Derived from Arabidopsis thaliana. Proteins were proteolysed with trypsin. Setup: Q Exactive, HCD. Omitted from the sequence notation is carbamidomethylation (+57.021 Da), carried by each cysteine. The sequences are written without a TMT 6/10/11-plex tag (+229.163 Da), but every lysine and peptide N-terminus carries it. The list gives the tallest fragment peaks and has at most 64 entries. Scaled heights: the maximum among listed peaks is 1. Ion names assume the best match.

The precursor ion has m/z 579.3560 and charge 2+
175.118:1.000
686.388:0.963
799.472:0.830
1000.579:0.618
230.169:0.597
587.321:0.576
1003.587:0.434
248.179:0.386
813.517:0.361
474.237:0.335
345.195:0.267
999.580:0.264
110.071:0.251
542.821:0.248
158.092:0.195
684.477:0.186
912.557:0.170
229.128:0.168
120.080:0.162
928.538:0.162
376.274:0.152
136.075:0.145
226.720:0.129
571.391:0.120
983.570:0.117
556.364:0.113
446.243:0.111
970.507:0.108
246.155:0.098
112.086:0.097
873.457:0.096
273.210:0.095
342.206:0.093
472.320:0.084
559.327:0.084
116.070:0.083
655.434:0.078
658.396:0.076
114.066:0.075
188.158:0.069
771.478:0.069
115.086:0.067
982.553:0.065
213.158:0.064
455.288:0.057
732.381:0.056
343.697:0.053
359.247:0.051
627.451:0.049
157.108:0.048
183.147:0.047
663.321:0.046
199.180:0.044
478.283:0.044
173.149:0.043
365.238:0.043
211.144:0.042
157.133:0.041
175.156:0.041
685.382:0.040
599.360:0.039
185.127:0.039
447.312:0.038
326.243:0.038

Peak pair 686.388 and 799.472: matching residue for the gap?
For a gap of 113.084, the match is leucine or isoleucine (L/I), with residue mass 113.084.

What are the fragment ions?
y1 = 175.118, y2 = 246.155, y4 = 472.320, y5 = 571.391, y6 = 684.477, y7 = 813.517, b1 = 345.195, b2 = 474.237, b3 = 587.321, b4 = 686.388, b5 = 799.472, b6 = 912.557, y1-H2O = 157.108, y1-NH3 = 158.092, y2-NH3 = 229.128, a2 = 446.243, a3 = 559.327, a4 = 658.396, a5 = 771.478, internal IA-CO = 157.133, internal IA = 185.127, internal IV = 213.158, internal IVL = 326.243, internal EIV = 342.206, internal EIVL = 455.288, R-NH3 immonium = 112.086, tag ion = 230.169

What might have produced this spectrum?
DEIVLIAR (prob. 0.99)